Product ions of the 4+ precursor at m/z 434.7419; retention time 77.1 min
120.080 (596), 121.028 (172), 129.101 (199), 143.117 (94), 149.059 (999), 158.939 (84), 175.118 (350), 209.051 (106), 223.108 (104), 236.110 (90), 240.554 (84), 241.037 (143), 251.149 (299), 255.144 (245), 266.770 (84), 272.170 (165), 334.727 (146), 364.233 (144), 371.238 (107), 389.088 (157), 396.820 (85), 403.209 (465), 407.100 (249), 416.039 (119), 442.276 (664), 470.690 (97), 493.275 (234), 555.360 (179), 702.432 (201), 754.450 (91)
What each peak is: 175.118 (y1) | 272.170 (y2) | 371.238 (y3) | 442.276 (y4) | 555.360 (y5) | 702.432 (y6) | 251.149 (b2) | 364.233 (b3) | 493.275 (b4) | 255.144 (y2-NH3) | 120.080 (imm F)
ID: LHLEVGDAAQFIAVPR, probability 99%
Modified residues: none; Calculated mass: 1734.9417 Da; Precursor error: -1.8 ppm; Explained intensity: 47%; Bonds covered: 9 of 15; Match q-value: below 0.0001; Protein's organism: Nitrospira moscoviensis; Order not fixed by the main ion series: L1-H2, V5-Q10

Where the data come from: Species sampled: Nitrospira moscoviensis. Deep discovery proteomics of the nitrite-oxidizing bacterium Nitrospira moscoviensis grown on nitrite in a membrane bioreactor, to confirm expression of a genome-scale metabolic model. A soluble/whole-cell protein digest was split into 8 high pH reversed-phase fractions, and a membrane protein fraction was digested with five protease schemes; each was injected in duplicate. The sample: run type: fraction series; strain: M-1; genome: NZ_CP011801.1; material: cells; medium: NOB mineral salts medium with nitrite; setting: membrane bioreactor, steady state; extract: soluble protein fraction, high pH reversed-phase fractionated; fraction: high pH fraction 6. Cleavage enzyme: trypsin. Spectra were acquired on Q Exactive.